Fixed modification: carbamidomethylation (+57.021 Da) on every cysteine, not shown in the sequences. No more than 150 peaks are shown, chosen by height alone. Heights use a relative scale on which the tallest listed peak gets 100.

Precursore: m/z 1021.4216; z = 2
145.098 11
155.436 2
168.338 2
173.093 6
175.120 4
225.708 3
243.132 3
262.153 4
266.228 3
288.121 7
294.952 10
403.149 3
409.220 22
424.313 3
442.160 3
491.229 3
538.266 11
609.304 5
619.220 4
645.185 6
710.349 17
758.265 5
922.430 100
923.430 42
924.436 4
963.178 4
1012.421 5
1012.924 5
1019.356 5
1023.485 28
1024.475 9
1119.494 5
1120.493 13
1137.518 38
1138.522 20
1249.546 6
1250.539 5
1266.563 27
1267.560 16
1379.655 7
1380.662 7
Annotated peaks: 175.120 y1, 262.153 y2, 409.220 y3, 538.266 y4, 609.304 y5, 710.349 y6, 922.430 y8, 1023.485 y9, 1137.518 y10, 1266.563 y11, 1379.655 y12, 1019.356 b9, 1119.494 y10-H2O, 1120.493 y10-NH3, 1249.546 y11-NH3, 645.185 b6-H2O, 758.265 b7-H2O, 1012.421 precursor-H2O 2+, 145.098 int(TA-CO), 173.093 int(TA), 288.121 int(DTA), 923.430 y8 isotope, 924.436 y8 2nd isotope, 1012.924 precursor-H2O 2+ isotope, 1138.522 y10 isotope, 1250.539 y11-NH3 isotope, 1267.560 y11 isotope, 1380.662 y12 isotope
Proposed peptide: (+43.01)-TADDGCLENTPDTAEFSR (confidence 0.90)
Modifications: carbamylation on the N-terminus; Monoisotopic mass: 2040.8331 Da; Mass error: -2.2 ppm; Share of listed intensity explained: 89%; Bonds covered: 11 of 17; Source protein: Neuroendocrine protein 7B2 (SCG5, P05408); Species: Homo sapiens; Precursor neutral mass: 2040.829 Da; Residues whose order the peaks leave open: T1-C6, P11-D12

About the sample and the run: Organism: Homo sapiens. Enzyme: trypsin. Fragmentation was done with HCD.